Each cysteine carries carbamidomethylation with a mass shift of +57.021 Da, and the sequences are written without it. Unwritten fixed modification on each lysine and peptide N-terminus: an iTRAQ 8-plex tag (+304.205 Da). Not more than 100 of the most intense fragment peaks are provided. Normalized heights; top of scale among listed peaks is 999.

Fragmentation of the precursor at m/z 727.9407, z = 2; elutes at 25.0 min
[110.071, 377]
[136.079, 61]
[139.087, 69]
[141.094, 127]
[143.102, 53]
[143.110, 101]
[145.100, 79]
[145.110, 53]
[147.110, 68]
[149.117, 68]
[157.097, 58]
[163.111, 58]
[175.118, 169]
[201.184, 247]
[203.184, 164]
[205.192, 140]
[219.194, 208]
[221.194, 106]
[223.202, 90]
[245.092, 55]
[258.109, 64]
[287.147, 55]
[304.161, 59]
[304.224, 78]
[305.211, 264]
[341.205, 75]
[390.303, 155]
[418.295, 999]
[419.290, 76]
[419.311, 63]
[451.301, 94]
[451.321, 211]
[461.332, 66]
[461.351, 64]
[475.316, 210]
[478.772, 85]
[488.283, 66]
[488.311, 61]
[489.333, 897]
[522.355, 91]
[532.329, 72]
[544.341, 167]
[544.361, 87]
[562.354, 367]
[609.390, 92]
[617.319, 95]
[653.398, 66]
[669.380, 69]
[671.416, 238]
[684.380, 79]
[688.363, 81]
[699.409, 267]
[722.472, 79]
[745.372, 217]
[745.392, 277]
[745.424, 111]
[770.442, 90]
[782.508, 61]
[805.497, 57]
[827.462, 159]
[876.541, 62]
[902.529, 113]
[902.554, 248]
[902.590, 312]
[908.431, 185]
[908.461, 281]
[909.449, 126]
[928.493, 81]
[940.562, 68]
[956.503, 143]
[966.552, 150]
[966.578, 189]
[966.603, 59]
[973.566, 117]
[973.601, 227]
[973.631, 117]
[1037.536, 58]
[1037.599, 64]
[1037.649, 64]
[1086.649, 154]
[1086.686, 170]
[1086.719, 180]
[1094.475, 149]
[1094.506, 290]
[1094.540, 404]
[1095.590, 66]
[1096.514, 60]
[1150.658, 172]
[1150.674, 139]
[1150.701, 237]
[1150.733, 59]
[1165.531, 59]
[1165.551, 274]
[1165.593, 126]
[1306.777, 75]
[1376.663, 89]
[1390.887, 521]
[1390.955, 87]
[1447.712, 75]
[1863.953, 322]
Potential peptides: {"LAPM(ox)LSAK": "99%"}
Mods: oxidation on M4
Protein match: Transaldolase (TALDO1, A0ABI7W701)
Taxon: Felis catus
Peak annotations: cleaved tag (305.211) | a1+ (390.303) | b1+ (418.295) | y1+ (451.321) | a2+ (461.332) | b2+ (489.333) | y2+ (522.355) | y3+ (609.390) | y4+ (722.472) | b5-CH4SO+ (782.508) | y6+ (966.552) | y7-CH4SO+ (973.601) | y7+ (1037.599)

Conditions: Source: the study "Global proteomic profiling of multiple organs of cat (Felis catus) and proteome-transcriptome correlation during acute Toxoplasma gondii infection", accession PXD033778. Species sampled: Felis catus. Sample details: time: 7 days post-infection. Proteolysis was carried out with trypsin. MS instrument: TripleTOF 5600.